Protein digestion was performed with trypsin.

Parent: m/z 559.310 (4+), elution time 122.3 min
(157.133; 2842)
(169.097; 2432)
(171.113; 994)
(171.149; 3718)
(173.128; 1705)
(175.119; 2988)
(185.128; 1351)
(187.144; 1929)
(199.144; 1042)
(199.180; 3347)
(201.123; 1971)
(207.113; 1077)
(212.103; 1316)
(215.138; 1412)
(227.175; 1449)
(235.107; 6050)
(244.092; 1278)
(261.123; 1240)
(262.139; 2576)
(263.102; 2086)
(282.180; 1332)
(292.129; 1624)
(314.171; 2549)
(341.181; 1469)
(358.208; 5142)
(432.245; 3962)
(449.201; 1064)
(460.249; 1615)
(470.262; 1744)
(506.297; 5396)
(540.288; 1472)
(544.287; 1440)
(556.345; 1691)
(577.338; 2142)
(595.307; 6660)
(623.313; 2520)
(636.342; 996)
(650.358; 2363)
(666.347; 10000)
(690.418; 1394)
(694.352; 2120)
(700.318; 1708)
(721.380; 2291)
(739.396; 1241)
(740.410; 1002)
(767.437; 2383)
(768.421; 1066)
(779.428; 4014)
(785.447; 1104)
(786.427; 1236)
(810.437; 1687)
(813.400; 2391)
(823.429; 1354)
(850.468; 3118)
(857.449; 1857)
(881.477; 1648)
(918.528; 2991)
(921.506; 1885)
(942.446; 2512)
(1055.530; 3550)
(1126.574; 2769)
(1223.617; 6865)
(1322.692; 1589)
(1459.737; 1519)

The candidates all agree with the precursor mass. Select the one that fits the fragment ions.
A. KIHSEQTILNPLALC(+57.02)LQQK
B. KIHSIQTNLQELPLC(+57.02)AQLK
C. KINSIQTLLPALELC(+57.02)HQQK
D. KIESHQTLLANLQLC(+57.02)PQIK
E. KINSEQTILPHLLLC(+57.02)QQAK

Answer: C

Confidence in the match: 90%
Fragment assignments:
y4	540.288
y5	700.318
y6	813.400
y7	942.446
y8	1055.530
y9	1126.574
y10	1223.617
b5	556.345
b7	785.447
b7-H2O	767.437
b7-NH3	768.421